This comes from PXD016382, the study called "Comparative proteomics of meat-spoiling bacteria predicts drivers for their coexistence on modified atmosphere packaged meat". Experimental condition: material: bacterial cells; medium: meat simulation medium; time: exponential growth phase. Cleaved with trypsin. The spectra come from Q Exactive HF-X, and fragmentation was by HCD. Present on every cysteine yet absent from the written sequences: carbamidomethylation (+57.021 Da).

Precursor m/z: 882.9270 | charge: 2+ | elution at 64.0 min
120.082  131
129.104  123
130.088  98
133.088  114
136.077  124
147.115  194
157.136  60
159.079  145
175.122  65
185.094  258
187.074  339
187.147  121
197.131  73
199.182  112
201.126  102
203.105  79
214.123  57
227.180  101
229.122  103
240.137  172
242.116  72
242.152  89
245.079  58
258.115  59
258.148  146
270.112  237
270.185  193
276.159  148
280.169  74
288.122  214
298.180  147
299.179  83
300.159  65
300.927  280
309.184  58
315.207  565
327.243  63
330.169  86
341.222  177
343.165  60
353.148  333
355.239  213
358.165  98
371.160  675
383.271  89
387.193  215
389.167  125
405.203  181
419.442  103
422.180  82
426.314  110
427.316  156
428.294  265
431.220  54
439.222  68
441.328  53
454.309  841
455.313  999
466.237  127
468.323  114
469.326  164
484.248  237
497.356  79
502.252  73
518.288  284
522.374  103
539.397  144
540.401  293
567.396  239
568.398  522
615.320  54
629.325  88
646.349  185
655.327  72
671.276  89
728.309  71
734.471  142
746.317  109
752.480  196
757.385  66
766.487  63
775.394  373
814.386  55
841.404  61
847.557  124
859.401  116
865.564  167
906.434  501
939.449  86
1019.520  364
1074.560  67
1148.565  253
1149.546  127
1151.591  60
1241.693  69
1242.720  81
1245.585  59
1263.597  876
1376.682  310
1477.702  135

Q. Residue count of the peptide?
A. Number of residues: 15.

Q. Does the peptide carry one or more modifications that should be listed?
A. No, none.

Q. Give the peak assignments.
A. 147.115 is y1 +K; 276.159 is y2 +E; 405.203 is y3 +E; 518.288 is y4 +L; 646.349 is y5 +Q; 775.394 is y6 +E; 906.434 is y7 +M; 1019.520 is y8 +L; 1148.565 is y9 +E; 1263.597 is y10 +D; 1376.682 is y11 +L; 187.074 is b2 +DA; 288.122 is b3 +T; 389.167 is b4 +T; 502.252 is b5 +L; 129.104 is y1-H2O; 130.088 is y1-NH3; 258.148 is y2-H2O; 387.193 is y3-H2O; 629.325 is y5-NH3; 757.385 is y6-H2O; 1245.585 is y10-H2O; 270.112 is b3-H2O; 371.160 is b4-H2O; 484.248 is b5-H2O; 841.404 is b8-H2O; 159.079 is a2; 330.169 is TLD internal; 358.165 is LDE internal; 431.220 is TTLD internal

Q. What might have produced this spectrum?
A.
#1 DATTLDELMEQLEEK (prob. 99%)

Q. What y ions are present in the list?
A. y1, y2, y3, y4, y5, y6, y7, y8, y9, y10 and y11.